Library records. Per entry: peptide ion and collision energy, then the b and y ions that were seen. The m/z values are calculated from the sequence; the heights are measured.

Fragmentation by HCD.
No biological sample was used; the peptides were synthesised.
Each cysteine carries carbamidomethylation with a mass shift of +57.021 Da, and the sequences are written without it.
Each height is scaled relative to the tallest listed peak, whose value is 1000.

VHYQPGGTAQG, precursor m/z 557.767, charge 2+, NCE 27
204.0979 (540) = y2+
237.1346 (360) = b2+
275.1350 (140) = y3+
370.1797 (60) = b7++
400.1979 (260) = b3+
420.7036 (280) = b8++
456.2221 (220) = b9++
520.2514 (50) = b10++
528.2565 (1000) = b4+
587.2784 (540) = y7+
682.3307 (150) = b6+
739.3522 (170) = b7+
840.3999 (680) = b8+
911.4370 (780) = b9+

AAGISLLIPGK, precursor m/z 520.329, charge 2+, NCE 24
143.0815 (160) = b2+
147.1128 (20) = y1+
200.1030 (160) = b3+
204.1343 (30) = y2+
301.1870 (1000) = y3+
313.1870 (190) = b4+
364.2393 (10) = y7++
400.2191 (50) = b5+
414.2711 (190) = y4+
420.7813 (20) = y8++
449.2920 (10) = y9++
484.8106 (20) = y10++
513.3031 (70) = b6+
527.3552 (130) = y5+
626.3872 (170) = b7+
640.4392 (120) = y6+
727.4713 (780) = y7+
739.4713 (100) = b8+
840.5553 (40) = y8+
897.5768 (280) = y9+
968.6139 (20) = y10+

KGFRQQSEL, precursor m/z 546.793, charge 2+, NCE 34
132.1019 (200) = y1+
186.1237 (70) = b2+
261.1445 (30) = y2+
309.1795 (40) = b5++
333.1921 (30) = b3+
348.1765 (50) = y3+
373.2088 (180) = b6++
416.7249 (350) = b7++
481.2462 (1000) = b8++
482.7460 (20) = y8++
489.2932 (70) = b4+
617.3518 (90) = b5+
745.4104 (200) = b6+
760.3948 (70) = y6+
832.4424 (100) = b7+
907.4632 (170) = y7+
961.4850 (170) = b8+
964.4847 (880) = y8+

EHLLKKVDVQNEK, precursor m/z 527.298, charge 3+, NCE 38
147.1128 (373) = y1+
267.1088 (1000) = b2+
276.1554 (119) = y2+
375.2371 (30) = b6++
380.1928 (507) = b3+
390.1983 (343) = y3+
424.7713 (15) = b7++
480.2614 (134) = y8++
482.2847 (30) = b8++
493.2769 (60) = b4+
518.2569 (164) = y4+
531.8190 (30) = b9++
544.3090 (224) = y9++
600.8510 (119) = y10++
617.3253 (343) = y5+
621.3719 (30) = b5+
652.8697 (30) = b11++
657.3930 (134) = y11++
732.3522 (492) = y6+
831.4207 (373) = y7+
959.5156 (194) = y8+
1087.6106 (45) = y9+

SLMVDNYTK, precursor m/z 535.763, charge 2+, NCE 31
147.1128 (40) = y1+
201.1234 (480) = b2+
248.1605 (80) = y2+
332.1638 (90) = b3+
411.2238 (70) = y3+
431.2323 (10) = b4+
435.7049 (40) = y7++
525.2667 (160) = y4+
640.2937 (420) = y5+
739.3621 (610) = y6+
870.4026 (1000) = y7+

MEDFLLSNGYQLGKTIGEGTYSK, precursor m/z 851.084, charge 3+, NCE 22
261.0904 (200) = b2+
376.1173 (100) = b3+
523.1857 (200) = b4+
636.2698 (200) = b5+
741.3414 (200) = y7+
749.3538 (300) = b6+
858.4336 (300) = y16++
901.9496 (1000) = y17++
958.4916 (1000) = y18++
1015.0337 (500) = y19++
1088.5679 (200) = y20++
1146.0813 (600) = y21++
1210.6027 (100) = y22++

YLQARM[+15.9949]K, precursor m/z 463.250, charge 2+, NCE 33
147.1128 (122) = y1+
277.1547 (184) = b2+
294.1482 (41) = y2+
325.1761 (122) = y5++
381.7182 (306) = y6++
405.2133 (61) = b3+
450.2493 (61) = y3+
521.2864 (367) = y4+
649.3450 (1000) = y5+
762.4291 (245) = y6+

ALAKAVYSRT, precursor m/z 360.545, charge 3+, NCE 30
120.0655 (60) = y1+
185.1284 (130) = b2+
256.1656 (10) = b3+
263.6346 (10) = y4++
276.1666 (40) = y2+
363.1987 (300) = y3+
384.2605 (70) = b4+
412.7349 (190) = y7++
448.2534 (90) = y8++
455.2976 (60) = b5+
504.7955 (30) = y9++
526.2620 (540) = y4+
554.3661 (20) = b6+
625.3304 (390) = y5+
696.3675 (1000) = y6+
824.4625 (50) = y7+
895.4996 (20) = y8+

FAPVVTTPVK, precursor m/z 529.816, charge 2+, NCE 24
219.1128 (60) = b2+
420.7631 (1000) = y8++
456.2816 (20) = y9++
545.3293 (30) = y5+
644.3978 (90) = y6+
743.4662 (30) = y7+
840.5189 (140) = y8+

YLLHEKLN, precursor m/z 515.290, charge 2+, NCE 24
133.0608 (390) = y1+
246.1448 (150) = y2+
277.1547 (950) = b2+
320.6743 (290) = y5++
374.2398 (100) = y3+
377.2163 (1000) = y6++
390.2387 (130) = b3+
433.7584 (340) = y7++
449.2633 (270) = b7++
503.2824 (320) = y4+
527.2977 (170) = b4+
640.3413 (920) = y5+
656.3402 (130) = b5+
753.4254 (840) = y6+
784.4352 (160) = b6+
866.5094 (60) = y7+
897.5193 (320) = b7+